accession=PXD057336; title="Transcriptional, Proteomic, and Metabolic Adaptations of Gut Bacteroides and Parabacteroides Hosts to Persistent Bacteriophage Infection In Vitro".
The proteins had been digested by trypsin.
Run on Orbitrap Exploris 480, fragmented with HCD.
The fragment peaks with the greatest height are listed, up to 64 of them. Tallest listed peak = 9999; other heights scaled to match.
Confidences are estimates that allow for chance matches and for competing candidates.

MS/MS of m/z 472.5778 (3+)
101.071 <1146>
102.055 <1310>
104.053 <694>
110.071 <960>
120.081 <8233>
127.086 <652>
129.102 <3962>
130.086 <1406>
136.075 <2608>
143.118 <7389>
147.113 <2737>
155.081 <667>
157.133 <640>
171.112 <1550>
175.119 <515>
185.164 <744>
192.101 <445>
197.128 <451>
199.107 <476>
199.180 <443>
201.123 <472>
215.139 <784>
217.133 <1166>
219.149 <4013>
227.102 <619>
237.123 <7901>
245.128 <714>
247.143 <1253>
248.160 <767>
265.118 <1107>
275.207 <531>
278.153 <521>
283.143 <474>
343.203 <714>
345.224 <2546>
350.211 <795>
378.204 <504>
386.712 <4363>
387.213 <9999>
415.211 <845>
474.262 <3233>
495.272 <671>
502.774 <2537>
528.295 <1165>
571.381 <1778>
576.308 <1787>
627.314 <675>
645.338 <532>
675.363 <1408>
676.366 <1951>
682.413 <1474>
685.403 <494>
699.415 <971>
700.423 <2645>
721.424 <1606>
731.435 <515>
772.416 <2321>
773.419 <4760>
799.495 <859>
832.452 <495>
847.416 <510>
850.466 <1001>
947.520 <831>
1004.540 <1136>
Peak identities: y1 at 147.113; y2 at 275.207; y6 at 721.424; y7 at 850.466; y8 at 947.520; y8²⁺ at 474.262; y9 at 1004.540; y9²⁺ at 502.774; y10²⁺ at 576.308; b2 at 265.118; y1-H2O at 129.102; y1-NH3 at 130.086; y7-H2O at 832.452; a2 at 237.123; imm(E) at 102.055; imm(F) at 120.081; imm(Y) at 136.075
Top hit: TYFGPEGELFKK (confidence 0.99)
Formula: C68H98N14O19; Calculated mass: 1414.7133 Da; Error: -1.2 ppm; Explained intensity: 38%; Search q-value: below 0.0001
Likely co-fragmented peptide: GLPFLHMK (2+), giving b2 at 171.112; y2 at 278.153; y3 at 415.211; y4 at 528.295; y5 at 675.363; y6 at 772.416